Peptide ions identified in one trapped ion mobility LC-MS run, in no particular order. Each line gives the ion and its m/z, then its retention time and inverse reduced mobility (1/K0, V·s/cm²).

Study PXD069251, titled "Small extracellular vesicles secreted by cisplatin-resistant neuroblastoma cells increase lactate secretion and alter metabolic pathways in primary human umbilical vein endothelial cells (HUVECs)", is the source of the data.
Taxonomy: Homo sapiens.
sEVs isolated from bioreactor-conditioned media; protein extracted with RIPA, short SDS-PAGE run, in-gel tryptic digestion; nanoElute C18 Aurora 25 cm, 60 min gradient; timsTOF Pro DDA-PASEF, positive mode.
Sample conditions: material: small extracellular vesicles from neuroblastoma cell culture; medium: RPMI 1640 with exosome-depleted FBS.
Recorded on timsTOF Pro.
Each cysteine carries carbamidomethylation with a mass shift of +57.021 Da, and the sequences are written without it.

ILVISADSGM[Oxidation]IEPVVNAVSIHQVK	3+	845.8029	42.8	1.107
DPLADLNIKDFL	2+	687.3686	57.0	0.956
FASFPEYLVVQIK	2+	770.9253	49.6	1.038
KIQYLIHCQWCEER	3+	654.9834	24.2	0.879
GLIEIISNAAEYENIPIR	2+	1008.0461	54.8	1.224
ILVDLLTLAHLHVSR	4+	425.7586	46.4	0.780
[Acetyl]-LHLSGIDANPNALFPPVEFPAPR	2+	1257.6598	55.5	1.300
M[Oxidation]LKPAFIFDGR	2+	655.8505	31.3	0.957
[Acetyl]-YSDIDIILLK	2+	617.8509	53.8	0.952
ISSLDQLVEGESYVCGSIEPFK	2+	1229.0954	51.1	1.240
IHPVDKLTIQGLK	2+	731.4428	24.7	1.037
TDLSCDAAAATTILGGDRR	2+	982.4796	33.8	1.247
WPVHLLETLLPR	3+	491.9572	49.5	0.799
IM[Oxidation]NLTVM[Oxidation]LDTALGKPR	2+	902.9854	34.1	1.194
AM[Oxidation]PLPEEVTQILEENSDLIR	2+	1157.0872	56.8	1.266
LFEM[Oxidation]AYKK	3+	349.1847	13.9	0.686
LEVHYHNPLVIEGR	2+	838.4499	26.4	1.083
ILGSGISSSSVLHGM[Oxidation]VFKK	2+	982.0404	28.6	1.282
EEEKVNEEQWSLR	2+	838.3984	21.8	1.051
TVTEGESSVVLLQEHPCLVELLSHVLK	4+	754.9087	54.7	1.011
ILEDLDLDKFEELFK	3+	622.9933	55.4	0.856
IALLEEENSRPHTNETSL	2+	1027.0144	28.0	1.227
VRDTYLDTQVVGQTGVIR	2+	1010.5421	31.0	1.171
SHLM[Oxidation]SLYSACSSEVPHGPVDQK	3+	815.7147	23.2	0.945
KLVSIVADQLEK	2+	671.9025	27.8	0.976
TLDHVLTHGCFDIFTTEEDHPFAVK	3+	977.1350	41.0	1.111
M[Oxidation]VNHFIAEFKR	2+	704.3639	19.3	0.992
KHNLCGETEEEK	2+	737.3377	8.0	0.973
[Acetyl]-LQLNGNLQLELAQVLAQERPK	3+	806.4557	54.6	1.054
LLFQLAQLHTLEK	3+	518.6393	41.5	0.811